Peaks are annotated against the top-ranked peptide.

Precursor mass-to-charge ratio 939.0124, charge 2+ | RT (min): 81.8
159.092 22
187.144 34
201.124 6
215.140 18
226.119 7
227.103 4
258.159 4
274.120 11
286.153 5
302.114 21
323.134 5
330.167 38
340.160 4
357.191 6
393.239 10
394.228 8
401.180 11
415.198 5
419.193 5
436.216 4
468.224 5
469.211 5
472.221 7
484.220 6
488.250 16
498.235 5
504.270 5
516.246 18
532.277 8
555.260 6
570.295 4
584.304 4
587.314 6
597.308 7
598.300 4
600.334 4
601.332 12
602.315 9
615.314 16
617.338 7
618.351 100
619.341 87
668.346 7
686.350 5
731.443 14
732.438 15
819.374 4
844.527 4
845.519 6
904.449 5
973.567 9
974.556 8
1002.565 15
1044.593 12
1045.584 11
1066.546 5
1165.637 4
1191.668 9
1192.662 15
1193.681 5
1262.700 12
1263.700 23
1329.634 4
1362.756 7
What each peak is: 393.24 y3 +NQK[Label:2H(4)], 618.35 y5 +PQ, 731.44 y6 +I, 844.53 y7 +I, 973.57 y8 +E, 1044.59 y9 +A, 1191.67 y10 +F, 1262.70 y11 +A, 215.14 b2 +TI, 330.17 b3 +D, 516.25 b4 +W, 615.31 b5 +V, 686.35 b6 +A, 904.45 b8 +FA, 504.27 y4-NH3, 601.33 y5-NH3, 498.24 b4-H2O, 597.31 b5-H2O, 668.35 b6-H2O, 187.14 a2, 488.25 a4, 226.12 int. PQ, 258.16 int. WV-CO, 274.12 int. DW-CO, 286.15 int. WV, 302.11 int. DW, 340.16 int. PQN, 357.19 int. WVA, 401.18 int. DWV, 415.20 int. IDW, 419.19 int. AFAE, 472.22 int. DWVA, 159.09 immonium W
Interpretation: TIDWVAFAEIIPQNQK[Label:2H(4)] - 99%
Formula: C87H129[2H]4N21O25; Protein match: ATP synthase peripheral stalk subunit d, mitochondrial (ATP5PD, O75947); Position in protein: 10-25; Residues the ladder does not order: T1-I2, P12-Q13, N14-K16

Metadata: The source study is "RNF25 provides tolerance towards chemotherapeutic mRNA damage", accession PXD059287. The sample was sourced from Homo sapiens. The sample: strain: HAP1; material: cells; dose: 5 µM; time: 4 hours; extract: diGly (ubiquitin remnant) peptide enrichment. The enzyme used for digestion was trypsin. How were the spectra acquired? On Q Exactive Plus, using HCD.